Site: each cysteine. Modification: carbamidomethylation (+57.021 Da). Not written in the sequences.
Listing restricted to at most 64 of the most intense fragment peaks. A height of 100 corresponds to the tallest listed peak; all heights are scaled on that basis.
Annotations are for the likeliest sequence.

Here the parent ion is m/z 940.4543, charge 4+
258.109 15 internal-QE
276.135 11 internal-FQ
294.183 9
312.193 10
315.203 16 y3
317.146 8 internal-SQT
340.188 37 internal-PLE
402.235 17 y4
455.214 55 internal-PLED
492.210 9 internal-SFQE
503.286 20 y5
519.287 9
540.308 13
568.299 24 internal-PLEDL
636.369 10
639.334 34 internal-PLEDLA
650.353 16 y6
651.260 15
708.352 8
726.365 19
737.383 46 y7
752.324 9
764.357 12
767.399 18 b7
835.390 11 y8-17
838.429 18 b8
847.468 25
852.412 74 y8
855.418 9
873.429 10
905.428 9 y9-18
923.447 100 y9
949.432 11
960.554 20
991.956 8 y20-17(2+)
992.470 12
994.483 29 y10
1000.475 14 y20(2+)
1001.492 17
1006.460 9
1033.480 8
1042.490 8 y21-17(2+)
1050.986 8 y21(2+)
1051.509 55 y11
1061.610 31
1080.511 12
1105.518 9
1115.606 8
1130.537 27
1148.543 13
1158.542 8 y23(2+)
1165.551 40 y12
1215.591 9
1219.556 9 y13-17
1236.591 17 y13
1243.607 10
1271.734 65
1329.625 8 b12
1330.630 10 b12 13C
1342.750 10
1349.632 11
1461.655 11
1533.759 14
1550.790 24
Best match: AQPLEDLASFQELSQTPGHTEELANGAADSFTSAPK isolated at M+1
Certainty: probable
Chemical formula: C162H249N43O60
Calculated mass: 3756.7755 Da
Backbone bonds with an ion: 17 of 35
Protein match: Proliferation marker protein Ki-67 (MKI67, P46013)
Order taken from the database: A1-L7, S9-E12, S14-Q15, P17-L23, A34-K36

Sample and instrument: Origin (species): Homo sapiens. Experimental condition: material: cell line; strain: HEYA8. Enzyme used for proteolysis: trypsin. Tandem mass spectra were obtained by HCD.